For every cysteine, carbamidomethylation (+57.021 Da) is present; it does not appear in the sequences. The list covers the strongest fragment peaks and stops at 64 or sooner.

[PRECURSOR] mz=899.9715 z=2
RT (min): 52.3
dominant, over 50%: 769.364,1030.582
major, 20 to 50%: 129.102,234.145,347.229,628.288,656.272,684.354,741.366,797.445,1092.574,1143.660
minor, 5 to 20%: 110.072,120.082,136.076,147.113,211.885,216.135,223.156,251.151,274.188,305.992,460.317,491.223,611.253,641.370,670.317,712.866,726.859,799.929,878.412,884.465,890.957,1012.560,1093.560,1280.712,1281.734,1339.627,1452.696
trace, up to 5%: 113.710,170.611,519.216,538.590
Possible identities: {"AENGFHLPSKEEILSK": "99%"}
Calculated monoisotopic mass: 1797.9261 Da
Error: +1.3 ppm
Matched intensity: 78%
Bonds covered: 8 of 15
From protein: Aminotransferase (aspB, Q18BK6)
Location: 143-158
Species: Clostridioides difficile
Residues the ladder does not order: A1-E2, N3-F5, P8-E12
Ions assigned: 147.113: y(1), 234.145: y(2), 347.229: y(3), 460.317: y(4), 1030.582: y(9), 1143.660: y(10), 1280.712: y(11), 799.929: y(14)^2, 519.216: b(5), 656.272: b(6), 769.364: b(7), 1339.627: b(12), 670.317: b(12)^2, 1452.696: b(13), 726.859: b(13)^2, 129.102: y(1)-18, 216.135: y(2)-18, 1012.560: y(9)-18, 491.223: a(5), 628.288: a(6), 741.366: a(7), 890.957: precursor-18^2, 223.156: int(HL-28), 251.151: int(HL), 684.354: int(PSKEEI), 110.072: imm. H, 120.082: imm. F

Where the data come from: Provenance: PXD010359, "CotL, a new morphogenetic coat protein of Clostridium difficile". Source organism: Clostridioides difficile 630. Sample details: strain: 630; material: spores; extract: total spore proteins, urea 8 M. Enzyme used for proteolysis: trypsin. The fragmentation method was HCD, and the measurements were made on Q Exactive HF.